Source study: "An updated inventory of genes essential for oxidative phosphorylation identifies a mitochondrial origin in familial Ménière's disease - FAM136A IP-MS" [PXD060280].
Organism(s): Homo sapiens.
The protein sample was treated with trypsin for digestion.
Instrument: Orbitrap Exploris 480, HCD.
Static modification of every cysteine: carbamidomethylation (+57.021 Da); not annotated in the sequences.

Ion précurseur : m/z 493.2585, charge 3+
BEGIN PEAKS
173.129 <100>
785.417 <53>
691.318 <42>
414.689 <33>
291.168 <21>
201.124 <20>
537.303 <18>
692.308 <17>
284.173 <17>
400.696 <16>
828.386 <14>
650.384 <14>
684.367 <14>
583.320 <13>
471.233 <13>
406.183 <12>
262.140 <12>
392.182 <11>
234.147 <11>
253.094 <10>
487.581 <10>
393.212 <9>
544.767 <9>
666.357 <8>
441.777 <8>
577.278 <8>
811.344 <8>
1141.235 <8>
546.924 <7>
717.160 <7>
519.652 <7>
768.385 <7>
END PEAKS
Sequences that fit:
#1 RQYENHIFVGSK | 0.99
Modifications: none
Molecular formula: C66H100N20O19
Theoretical neutral mass: 1476.7474 Da
Precursor mass error: +4.3 ppm
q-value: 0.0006
Organism: Homo sapiens
Observed mass: 1476.754 Da
Residues the ladder does not order: R1-E4, S11-K12
Fragment ions:
BEGIN PEAKS
173.129 <100> [unknown]
785.417 <53> [unknown]
691.318 <42> [b5]
414.689 <33> [b6^2]
291.168 <21> [y3]
201.124 <20> [unknown]
537.303 <18> [y5]
692.308 <17> [unknown]
284.173 <17> [unknown]
400.696 <16> [unknown]
828.386 <14> [b6]
650.384 <14> [y6]
684.367 <14> [unknown]
583.320 <13> [unknown]
471.233 <13> [b7^2]
406.183 <12> [b6-NH3^2]
262.140 <12> [unknown]
392.182 <11> [unknown]
234.147 <11> [y2]
253.094 <10> [unknown]
487.581 <10> [precursor-NH3^3]
393.212 <9> [unknown]
544.767 <9> [b8^2]
666.357 <8> [unknown]
441.777 <8> [unknown]
577.278 <8> [b4]
811.344 <8> [b6-NH3]
1141.235 <8> [unknown]
546.924 <7> [unknown]
717.160 <7> [unknown]
519.652 <7> [unknown]
768.385 <7> [unknown]
END PEAKS